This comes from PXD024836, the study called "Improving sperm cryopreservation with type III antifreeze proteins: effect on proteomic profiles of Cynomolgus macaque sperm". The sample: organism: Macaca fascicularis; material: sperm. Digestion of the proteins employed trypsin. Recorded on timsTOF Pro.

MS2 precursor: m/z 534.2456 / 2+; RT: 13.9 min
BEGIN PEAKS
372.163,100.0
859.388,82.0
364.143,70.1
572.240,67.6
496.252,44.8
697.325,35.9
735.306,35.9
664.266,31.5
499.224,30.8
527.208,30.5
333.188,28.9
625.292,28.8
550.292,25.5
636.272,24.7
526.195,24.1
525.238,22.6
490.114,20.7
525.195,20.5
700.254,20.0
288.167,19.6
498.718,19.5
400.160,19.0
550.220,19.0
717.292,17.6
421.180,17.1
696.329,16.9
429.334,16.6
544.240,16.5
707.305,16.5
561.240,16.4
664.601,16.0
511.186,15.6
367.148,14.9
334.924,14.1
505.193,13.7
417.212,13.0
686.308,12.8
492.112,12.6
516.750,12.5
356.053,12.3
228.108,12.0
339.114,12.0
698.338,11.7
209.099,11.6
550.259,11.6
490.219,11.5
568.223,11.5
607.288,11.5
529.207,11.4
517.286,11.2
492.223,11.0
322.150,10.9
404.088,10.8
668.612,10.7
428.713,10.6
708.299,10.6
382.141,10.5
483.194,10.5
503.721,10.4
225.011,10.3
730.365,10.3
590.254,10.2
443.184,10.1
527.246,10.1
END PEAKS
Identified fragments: 333.19 is y2; 496.25 is y3; 625.29 is y4; 696.33 is y5; 859.39 is y6; 209.10 is b2; 372.16 is b3; 572.24 is b5; 735.31 is b6; 607.29 is y4-H2O; 490.22 is y7-NH3++; 717.29 is b6-H2O; 707.31 is a6; 525.24 is prec-H2O++; 527.21 is internal YAEY
Best candidate: AHYAEYWK
Match confidence: 0.99
Modified residues: none
Molecular formula: C52H66N12O13
Error: -9.9 ppm
Matched intensity: 39%
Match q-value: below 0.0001
Measured neutral mass: 1066.477 Da
Order not fixed by the main ion series: A1-H2, W7-K8